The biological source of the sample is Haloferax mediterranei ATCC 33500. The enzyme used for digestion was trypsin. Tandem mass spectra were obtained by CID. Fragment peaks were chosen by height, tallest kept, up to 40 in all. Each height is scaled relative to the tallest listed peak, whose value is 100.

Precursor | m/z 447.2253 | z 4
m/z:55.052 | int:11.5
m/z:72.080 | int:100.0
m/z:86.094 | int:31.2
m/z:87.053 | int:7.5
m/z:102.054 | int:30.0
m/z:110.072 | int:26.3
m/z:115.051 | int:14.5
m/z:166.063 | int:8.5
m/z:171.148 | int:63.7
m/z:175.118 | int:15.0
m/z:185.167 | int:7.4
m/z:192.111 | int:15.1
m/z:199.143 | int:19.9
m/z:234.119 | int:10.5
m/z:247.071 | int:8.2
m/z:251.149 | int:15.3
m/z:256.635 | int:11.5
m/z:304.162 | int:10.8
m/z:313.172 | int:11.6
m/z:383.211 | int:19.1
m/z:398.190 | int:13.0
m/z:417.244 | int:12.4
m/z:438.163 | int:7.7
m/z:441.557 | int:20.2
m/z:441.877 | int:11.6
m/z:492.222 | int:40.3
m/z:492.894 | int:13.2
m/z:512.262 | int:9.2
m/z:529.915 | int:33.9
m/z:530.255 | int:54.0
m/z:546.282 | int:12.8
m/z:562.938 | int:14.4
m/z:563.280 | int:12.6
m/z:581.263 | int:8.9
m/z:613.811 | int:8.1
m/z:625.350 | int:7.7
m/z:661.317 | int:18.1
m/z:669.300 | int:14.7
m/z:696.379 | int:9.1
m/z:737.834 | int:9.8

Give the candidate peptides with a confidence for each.
VVLHMDHEEAIEHAR, 99%

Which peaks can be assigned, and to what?
Imm-V (72.080), Imm-L/I (86.094), Imm-E (102.054), Imm-H (110.072), a2 (171.148), y1 (175.118), y3++ (192.111), b2 (199.143), internal-LH (251.149), y4++ (256.635), y5++ (313.172), y3 (383.211), y12+++ (492.222), y4 (512.262), y13+++ (529.915), y14+++ (562.938), b10++ (581.263), y5 (625.350), y11++ (669.300), y6 (696.379), y12++ (737.834)

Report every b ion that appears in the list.
b2 and b10.

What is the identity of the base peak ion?
The annotation at m/z 72.080 is Imm-V, which stands for the immonium ion of valine.

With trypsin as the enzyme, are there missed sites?
Zero.

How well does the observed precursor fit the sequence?
Against the calculated m/z of 447.2230, the error is +5.2 ppm.